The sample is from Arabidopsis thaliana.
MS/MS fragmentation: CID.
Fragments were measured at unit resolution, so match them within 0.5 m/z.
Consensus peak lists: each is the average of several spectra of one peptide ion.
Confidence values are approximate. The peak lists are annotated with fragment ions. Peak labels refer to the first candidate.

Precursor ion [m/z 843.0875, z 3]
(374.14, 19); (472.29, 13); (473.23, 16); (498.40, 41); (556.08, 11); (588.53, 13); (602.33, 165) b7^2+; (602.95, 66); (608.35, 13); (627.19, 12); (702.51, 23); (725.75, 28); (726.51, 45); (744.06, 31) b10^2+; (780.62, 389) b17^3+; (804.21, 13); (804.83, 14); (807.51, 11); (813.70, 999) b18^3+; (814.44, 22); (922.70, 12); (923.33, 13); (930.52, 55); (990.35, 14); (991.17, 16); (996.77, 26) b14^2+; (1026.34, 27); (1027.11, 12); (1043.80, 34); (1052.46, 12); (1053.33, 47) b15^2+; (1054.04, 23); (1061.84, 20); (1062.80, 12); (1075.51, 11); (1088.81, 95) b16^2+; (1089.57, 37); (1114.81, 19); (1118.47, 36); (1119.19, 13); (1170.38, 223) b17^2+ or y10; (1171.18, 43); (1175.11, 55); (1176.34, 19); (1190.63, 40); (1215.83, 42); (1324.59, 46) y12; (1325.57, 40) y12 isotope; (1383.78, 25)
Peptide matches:
1. [iTRAQ8plex]-C[Carbamidomethyl]YHIEPVPGEETQFIAYVA (confidence 90%)
Mods: an iTRAQ 8-plex tag on the N-terminus and carbamidomethylation on C1; Molecular formula: C109[13C]7H171N26[15N]O34S; Theoretical neutral mass: 2526.2408 Da; Intensity explained: 69%; Cleavages seen: 7 of 18; Species: Arabidopsis thaliana; Order taken from the database: C1-V7, P8-E10, E11-F14